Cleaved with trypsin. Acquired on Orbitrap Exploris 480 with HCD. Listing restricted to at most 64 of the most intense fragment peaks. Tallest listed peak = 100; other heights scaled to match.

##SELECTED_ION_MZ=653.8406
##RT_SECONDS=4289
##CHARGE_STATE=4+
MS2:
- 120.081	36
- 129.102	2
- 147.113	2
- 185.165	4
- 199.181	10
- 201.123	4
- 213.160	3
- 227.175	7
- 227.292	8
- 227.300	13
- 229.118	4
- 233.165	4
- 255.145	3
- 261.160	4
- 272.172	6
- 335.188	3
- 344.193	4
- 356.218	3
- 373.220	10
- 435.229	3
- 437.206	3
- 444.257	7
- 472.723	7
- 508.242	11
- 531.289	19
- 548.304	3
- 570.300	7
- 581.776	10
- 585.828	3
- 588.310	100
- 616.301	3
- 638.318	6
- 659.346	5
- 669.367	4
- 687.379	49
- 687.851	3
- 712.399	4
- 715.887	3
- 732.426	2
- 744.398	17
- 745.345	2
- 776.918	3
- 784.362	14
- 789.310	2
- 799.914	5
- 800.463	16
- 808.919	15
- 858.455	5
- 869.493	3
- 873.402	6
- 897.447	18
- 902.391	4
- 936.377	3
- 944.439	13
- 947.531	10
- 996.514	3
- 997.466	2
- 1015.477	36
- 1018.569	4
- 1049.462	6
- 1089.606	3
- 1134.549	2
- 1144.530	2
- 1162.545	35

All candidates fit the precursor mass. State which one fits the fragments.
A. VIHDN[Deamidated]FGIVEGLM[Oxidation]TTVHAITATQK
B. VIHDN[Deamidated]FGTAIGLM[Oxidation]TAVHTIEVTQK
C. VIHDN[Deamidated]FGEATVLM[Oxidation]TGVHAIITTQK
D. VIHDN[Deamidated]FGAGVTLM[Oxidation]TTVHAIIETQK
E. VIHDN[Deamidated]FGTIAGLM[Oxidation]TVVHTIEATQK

A
Count the b and y ions that match: 14 for A, 3 for B, 3 for C, 3 for D and 3 for E.

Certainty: good
Labelled peaks:
m/z 120.081: imm F
m/z 129.102: y1-H2O+
m/z 147.113: y1+
m/z 185.165: a2+
m/z 213.160: b2+
m/z 548.304: y5+
m/z 585.828: y11++
m/z 659.346: y12++
m/z 712.399: y14-CH4SO++
m/z 715.887: y13++
m/z 732.426: y7+
m/z 744.398: y14++
m/z 776.918: y15-CH4SO++
m/z 784.362: b7+
m/z 799.914: y15-H2O++
m/z 808.919: y15++
m/z 858.455: y16++
m/z 869.493: y8+
m/z 897.447: b8+
m/z 996.514: b9+